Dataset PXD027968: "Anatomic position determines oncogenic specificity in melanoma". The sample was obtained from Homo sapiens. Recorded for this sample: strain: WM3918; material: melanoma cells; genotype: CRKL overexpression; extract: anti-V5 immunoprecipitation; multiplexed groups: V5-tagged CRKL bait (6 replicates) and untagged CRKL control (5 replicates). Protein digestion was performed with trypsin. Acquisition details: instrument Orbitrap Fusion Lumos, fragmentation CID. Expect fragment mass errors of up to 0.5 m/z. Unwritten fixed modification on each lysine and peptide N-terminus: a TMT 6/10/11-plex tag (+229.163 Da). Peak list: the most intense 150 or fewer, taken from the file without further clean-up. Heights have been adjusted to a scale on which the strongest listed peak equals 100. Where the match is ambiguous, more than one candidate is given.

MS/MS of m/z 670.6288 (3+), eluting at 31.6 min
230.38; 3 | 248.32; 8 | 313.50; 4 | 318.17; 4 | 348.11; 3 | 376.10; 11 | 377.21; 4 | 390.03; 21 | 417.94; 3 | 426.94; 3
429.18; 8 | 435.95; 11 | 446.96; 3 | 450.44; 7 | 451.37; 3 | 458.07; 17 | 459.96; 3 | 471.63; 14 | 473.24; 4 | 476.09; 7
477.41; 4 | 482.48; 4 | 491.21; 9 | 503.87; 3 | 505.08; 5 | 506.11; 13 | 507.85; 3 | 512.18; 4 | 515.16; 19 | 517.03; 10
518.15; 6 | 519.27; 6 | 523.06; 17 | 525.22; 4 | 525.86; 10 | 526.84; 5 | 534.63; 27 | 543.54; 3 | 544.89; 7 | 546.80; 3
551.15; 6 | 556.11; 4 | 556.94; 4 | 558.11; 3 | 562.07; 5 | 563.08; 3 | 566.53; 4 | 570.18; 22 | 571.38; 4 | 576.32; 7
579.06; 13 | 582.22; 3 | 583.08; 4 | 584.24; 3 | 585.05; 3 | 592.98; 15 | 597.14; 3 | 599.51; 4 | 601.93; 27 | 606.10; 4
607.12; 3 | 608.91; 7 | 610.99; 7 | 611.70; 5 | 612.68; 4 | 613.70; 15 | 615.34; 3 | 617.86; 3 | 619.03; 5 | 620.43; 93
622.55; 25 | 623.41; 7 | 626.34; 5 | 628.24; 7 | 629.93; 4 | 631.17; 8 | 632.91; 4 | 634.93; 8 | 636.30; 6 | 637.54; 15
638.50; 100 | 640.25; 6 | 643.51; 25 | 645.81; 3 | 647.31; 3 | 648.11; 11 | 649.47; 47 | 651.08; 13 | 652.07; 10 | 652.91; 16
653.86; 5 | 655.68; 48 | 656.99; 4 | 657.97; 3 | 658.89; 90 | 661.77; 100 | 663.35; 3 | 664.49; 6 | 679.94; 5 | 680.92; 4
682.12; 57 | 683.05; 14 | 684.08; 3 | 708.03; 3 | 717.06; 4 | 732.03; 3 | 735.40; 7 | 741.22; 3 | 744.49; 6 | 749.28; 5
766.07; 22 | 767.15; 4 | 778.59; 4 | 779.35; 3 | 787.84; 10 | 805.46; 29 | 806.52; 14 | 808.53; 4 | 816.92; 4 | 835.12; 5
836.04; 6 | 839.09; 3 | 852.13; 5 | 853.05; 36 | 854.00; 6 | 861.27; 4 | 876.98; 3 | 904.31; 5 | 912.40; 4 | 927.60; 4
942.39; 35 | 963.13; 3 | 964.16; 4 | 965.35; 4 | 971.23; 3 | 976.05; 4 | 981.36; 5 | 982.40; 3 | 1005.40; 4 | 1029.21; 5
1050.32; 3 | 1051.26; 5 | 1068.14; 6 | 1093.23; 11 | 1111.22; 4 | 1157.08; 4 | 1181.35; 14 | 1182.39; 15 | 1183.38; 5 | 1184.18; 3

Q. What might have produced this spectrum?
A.
#1 DSSYPYSQSDQSM(+15.99)NR [0.99]

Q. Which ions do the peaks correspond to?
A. 435.95 = y3, 491.21 = y8^2 or a3, 506.11 = y4-NH3 or b7-H2O^2, 515.16 = b7^2, 523.06 = y4, 534.63 = y9^2, 570.18 = b8-H2O^2, 579.06 = b8^2, 613.70 = b9-H2O^2, 622.55 = b9^2, 651.08 = y5, 655.68 = y11-H2O^2, 682.12 = b4, 683.05 = b4 iso1, 766.07 = y6, 767.15 = y6 iso1, 787.84 = b12^2, 853.05 = y7, 854.00 = y7 iso1, 942.39 = b6, 1029.21 = b7

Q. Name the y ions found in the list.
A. y3, y4, y5, y6, y7 and y9.

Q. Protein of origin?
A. BAG family molecular chaperone regulator 4 (BAG4, O95429), residues 297 to 311.

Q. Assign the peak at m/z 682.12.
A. The peak at m/z 682.12 is the ion b4, which here means the first 4 residues (DSSY), charge 1+.

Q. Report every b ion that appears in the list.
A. b4, b6, b7, b8, b9 and b12.